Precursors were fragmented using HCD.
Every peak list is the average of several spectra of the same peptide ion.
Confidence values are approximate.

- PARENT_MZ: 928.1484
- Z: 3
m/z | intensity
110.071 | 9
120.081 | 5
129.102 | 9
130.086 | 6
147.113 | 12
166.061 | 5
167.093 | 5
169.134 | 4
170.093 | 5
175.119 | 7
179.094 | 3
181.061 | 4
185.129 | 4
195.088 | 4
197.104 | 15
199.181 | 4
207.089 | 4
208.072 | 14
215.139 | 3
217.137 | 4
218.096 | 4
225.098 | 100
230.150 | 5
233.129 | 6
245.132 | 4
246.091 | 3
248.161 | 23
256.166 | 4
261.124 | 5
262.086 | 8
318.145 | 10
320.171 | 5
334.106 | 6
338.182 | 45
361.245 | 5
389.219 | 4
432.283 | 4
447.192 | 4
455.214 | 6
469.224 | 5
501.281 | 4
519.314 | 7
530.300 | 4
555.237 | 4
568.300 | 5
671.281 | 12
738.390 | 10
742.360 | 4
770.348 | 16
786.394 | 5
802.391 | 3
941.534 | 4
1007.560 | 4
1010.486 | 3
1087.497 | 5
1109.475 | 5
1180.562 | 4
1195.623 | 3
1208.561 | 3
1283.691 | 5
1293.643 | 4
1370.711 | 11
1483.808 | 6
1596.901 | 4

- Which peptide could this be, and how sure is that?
  SHLMSDVPYGVLLSGGLDSSIISAITK, carrying a sodium ion in place of a proton (+21.982 Da) at an undetermined site
Certainty: confident

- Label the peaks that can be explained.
  110.07 [immonium H]; 129.10 [y1-H2O]; 130.09 [y1-NH3]; 147.11 [y1]; 185.13 [AI internal]; 197.10 [a2]; 207.09 [b2-H2O]; 215.14 [IT internal]; 217.14 [LM-CO internal]; 225.10 [b2]; 230.15 [y2-H2O]; 233.13 [PY-CO internal]; 245.13 [LM internal]; 248.16 [y2]; 261.12 [PY internal]; 318.15 [PYG internal]; 320.17 [b3-H2O]; 334.11 [MSD internal]; 338.18 [b3]; 361.25 [y3]; 432.28 [y4]; 447.19 [LMSD internal]; 469.22 [b4]; 519.31 [y5]; 530.30 [PYGVL internal]; 671.28 [b6]; 742.36 [a7]; 770.35 [b7]; 1010.49 [b20-H2O 2+]; 1087.50 [b10]; 1283.69 [y13]; 1370.71 [y14]; 1483.81 [y15]; 1596.90 [y16]

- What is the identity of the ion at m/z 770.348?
  The identity of the m/z 770.348 peak is b7: the first 7 residues (SHLMSDV), charge 1+.